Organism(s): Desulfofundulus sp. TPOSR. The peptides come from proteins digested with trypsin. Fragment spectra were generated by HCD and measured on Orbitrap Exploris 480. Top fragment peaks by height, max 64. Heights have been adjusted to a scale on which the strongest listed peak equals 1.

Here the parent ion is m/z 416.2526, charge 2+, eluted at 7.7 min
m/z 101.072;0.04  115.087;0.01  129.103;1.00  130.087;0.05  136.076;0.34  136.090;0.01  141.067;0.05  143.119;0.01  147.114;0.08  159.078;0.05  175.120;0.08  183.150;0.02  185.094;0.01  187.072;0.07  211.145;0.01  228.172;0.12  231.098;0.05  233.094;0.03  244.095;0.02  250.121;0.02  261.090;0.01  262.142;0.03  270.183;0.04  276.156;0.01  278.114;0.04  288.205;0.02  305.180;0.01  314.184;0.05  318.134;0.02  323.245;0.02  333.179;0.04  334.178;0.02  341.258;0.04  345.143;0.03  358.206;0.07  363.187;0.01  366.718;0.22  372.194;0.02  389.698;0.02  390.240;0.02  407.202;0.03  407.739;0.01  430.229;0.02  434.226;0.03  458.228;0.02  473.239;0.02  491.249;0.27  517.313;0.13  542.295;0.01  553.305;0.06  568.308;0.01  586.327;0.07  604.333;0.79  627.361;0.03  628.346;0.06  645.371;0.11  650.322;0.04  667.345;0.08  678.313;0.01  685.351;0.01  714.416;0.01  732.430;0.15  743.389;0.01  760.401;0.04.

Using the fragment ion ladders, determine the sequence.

The precursor ion (m/z 416.2526, charge 2+) has a neutral mass of 830.491 Da.

The y series goes from the C-terminus, and its starting value is water plus a proton (19.018):
y1 147.114: +128.096 = K
y2 276.156: +129.042 = E
y3 333.179: +57.023 = G
y4 434.226: +101.047 = T
y5 491.249: +57.023 = G
y6 604.333: +113.084 = L/I
y7 732.430: +128.097 = K
Gap from the last y ion to MH+: 99.07 = V

b ladder from the N-terminus, baseline proton = 1.007:
b2 228.172: +227.165 = a gap that fits K + V (order open)
b3 341.258: +113.086 = L/I

The spectrum matches VKIGTGEK, whose calculated mass is 830.486 Da. The ladders do not distinguish L from I.

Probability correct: 0.99
Assignments: y_1-H2O 129.103, y_1-NH3 130.087, int. GT-H2O 141.067, y_1 147.114, int. GT 159.078, int. GE 187.072, b_2-NH3 211.145, b_2 228.172, y_2 276.156, b_3-H2O 323.245, y_3 333.179, b_3 341.258, int. GTGE 345.143, y_7-NH3++ 358.206, y_7++ 366.718, precursor-NH3++ 407.739, y_4 434.226, y_5-H2O 473.239, y_5 491.249, y_6-H2O 586.327, y_6 604.333, y_7-H2O 714.416, y_7 732.430